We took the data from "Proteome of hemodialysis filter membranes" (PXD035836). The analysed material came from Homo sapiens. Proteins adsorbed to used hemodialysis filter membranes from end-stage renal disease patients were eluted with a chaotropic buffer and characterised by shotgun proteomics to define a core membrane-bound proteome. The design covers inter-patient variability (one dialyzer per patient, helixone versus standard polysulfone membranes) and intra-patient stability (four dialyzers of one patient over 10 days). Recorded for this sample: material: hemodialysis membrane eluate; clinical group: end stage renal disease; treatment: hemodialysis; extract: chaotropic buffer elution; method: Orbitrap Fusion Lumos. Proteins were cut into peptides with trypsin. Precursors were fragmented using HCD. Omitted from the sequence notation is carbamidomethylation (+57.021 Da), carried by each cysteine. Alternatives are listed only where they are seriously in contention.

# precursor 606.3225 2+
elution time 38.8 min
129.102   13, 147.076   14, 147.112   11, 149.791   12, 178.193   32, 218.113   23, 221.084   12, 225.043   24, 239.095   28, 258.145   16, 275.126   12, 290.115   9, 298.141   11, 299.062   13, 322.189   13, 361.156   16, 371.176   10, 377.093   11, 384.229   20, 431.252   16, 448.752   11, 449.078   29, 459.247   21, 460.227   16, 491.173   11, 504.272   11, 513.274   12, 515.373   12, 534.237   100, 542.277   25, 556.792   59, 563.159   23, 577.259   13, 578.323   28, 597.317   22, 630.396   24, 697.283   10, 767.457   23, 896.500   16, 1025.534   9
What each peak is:
y1-H2O 129.102
y1 147.112
b3-H2O 298.141
y6^2 384.229
y7^2 448.752
y8-H2O^2 504.272
y8^2 513.274
y4 515.373
y9^2 556.792
parent-H2O^2 597.317
y5 630.396
b6 697.283
y6 767.457
y7 896.500
y8 1025.534
Rank 1: VSEEHDVLRK, 99%
Elemental formula: C51H86N16O18 | Precursor error: -0.1 ppm | Matched intensity: 33% | Species: Homo sapiens | Order not shown by the fragments: V7-R9